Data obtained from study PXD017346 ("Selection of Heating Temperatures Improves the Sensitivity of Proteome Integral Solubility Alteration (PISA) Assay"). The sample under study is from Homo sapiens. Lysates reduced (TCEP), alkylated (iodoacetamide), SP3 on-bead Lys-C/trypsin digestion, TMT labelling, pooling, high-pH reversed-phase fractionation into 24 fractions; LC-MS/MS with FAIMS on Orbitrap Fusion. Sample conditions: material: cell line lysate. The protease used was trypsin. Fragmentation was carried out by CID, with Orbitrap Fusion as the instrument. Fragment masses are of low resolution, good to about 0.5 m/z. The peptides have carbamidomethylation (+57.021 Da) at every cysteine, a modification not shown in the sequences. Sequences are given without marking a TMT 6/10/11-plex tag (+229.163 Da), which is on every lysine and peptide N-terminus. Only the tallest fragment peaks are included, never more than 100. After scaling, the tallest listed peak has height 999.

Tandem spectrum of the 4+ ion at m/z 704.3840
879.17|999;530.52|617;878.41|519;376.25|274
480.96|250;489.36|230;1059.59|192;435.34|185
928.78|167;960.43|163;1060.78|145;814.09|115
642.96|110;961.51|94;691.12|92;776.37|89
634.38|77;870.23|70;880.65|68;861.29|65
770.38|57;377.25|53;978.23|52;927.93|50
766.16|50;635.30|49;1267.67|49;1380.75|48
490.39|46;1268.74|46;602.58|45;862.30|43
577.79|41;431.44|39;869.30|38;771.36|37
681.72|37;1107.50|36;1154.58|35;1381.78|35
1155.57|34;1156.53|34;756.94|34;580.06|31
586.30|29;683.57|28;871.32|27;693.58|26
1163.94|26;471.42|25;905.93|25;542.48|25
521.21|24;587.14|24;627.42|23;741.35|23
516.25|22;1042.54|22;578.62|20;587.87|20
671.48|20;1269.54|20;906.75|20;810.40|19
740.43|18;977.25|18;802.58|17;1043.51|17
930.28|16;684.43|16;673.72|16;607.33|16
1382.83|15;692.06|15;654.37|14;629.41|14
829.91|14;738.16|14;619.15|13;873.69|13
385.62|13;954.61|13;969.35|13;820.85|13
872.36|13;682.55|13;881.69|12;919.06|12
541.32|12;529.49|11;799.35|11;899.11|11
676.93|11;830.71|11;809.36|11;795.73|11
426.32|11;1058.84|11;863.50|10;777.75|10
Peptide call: AIDDGCVVPGAGAVEVAMAEALIK (almost certain, 99%)
Molecular formula: C117[13C]8H210N28[15N]2O38S2; Theoretical neutral mass: 2813.5073 Da; Precursor mass error: -0.1 ppm; Bond coverage: 10 of 23; Species: Homo sapiens; Precursor neutral mass: 2813.507 Da; Cleavage: one end was not made by the enzyme
Peak labels: 376.25 -> y(1), 377.25 -> y(1) M+1, 471.42 -> y(2)-H2O, 480.96 -> b(7)^2, 489.36 -> y(2), 490.39 -> y(2) M+1, 530.52 -> b(8)^2, 587.87 -> y(9)^2, 602.58 -> y(3), 642.96 -> b(11)^2, 671.48 -> b(12)^2, 766.16 -> y(13)^2, 861.29 -> b(6), 862.30 -> b(6) M+1, 878.41 -> y(16)^2, 905.93 -> b(17)^2, 927.93 -> y(17)^2, 960.43 -> b(7), 961.51 -> b(7) M+1, 1059.59 -> b(8), 1060.78 -> b(8) M+1, 1154.58 -> b(22)-H2O^2